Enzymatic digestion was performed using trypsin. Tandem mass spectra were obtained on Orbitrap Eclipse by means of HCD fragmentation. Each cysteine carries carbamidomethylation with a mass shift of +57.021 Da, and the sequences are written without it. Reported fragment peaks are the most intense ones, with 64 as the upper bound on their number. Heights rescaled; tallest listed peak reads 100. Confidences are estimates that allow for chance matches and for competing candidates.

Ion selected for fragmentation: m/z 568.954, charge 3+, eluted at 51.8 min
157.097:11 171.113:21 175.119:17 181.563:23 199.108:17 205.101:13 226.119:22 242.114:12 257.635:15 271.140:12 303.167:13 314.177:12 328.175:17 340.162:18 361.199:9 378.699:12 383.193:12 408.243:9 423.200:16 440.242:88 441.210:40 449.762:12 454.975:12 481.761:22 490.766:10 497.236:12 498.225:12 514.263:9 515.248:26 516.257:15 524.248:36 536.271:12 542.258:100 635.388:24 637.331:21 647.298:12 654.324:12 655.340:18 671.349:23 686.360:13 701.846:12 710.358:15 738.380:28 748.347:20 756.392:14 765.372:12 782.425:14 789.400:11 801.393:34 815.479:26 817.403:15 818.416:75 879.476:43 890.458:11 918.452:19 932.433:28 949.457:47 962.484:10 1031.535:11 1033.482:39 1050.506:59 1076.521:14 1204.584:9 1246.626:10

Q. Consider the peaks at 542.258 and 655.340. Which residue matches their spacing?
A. The gap amounts to 113.082; the matching residue is leucine or isoleucine (L/I) at residue mass 113.084.

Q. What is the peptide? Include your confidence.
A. TPQNTITMFRPDK(ac)N
Assignment confidence: almost certain, 99%

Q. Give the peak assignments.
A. 171.113 a2, 199.108 b2, 226.119 int PQ, 303.167 y2, 340.162 int PQN, 383.193 int PDK(ac), 423.200 b4-18, 441.210 b4, 497.236 y4-18, 498.225 y4-17, 514.263 a5, 515.248 y4, 516.257 int FRPD, 524.248 b5-18, 542.258 b5, 637.331 b6-18, 654.324 y5-17, 655.340 b6, 671.349 y5, 701.846 b12(2+), 738.380 b7-18, 756.392 b7, 801.393 y6-17, 818.416 y6, 932.433 y7-17, 949.457 y7, 1033.482 y8-17, 1050.506 y8, 1246.626 y10-18

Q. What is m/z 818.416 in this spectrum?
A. m/z 818.416 corresponds to y6, i.e. the last 6 residues (FRPDKN), charge 1+.